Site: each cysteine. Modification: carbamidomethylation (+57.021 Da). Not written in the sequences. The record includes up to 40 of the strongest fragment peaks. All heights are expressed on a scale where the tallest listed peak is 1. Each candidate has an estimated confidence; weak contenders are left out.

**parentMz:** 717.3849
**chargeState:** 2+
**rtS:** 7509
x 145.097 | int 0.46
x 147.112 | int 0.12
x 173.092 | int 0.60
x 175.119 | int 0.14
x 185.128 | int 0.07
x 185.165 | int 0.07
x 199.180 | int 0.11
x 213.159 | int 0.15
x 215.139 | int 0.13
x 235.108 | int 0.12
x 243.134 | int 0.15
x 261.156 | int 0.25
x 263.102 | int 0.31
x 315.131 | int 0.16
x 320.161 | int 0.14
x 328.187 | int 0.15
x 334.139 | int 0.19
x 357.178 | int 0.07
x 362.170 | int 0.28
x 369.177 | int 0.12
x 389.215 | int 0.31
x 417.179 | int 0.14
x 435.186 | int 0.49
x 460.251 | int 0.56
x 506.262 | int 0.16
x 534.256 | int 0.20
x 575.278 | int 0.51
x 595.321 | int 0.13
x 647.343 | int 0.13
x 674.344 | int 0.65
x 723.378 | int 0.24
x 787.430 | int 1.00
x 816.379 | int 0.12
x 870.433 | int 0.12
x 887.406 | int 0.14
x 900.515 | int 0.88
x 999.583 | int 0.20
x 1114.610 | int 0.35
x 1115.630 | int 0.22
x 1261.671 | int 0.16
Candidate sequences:
  TAFDVILVDAGANK | 99%
Molecular formula: C64H104N16O21 | Theoretical neutral mass: 1432.7562 Da | Precursor mass error: -0.7 ppm | Share of listed intensity explained: 83% | Cleavages seen: 11 of 13 | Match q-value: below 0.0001 | Source protein: Large ribosomal subunit protein bL12 (rplL, Q6MJ06) | Position in protein: 54-67 | Precursor neutral mass: 1432.755 Da
Annotation:
mz,ion
147.11,y1+
261.16,y2+
389.22,y4+
460.25,y5+
575.28,y6+
674.34,y7+
787.43,y8+
900.52,y9+
999.58,y10+
1114.61,y11+
1261.67,y12+
173.09,b2+
320.16,b3+
435.19,b4+
534.26,b5+
647.34,b6+
417.18,b4-H2O+
145.10,a2+
506.26,a5+
185.17,int. VI-CO
213.16,int. VI
235.11,int. FD-CO
263.10,int. FD
315.13,int. DAGA
328.19,int. DVI
334.14,int. AFD
362.17,int. FDV

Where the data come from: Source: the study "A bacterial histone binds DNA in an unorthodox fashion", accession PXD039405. Conditions of this sample: organism: Bdellovibrio bacteriovorus; material: cells; extract: whole cell extract; method: Q Exactive, HCD, 120 min gradient. The digesting enzyme was trypsin. Method used for fragmentation: HCD.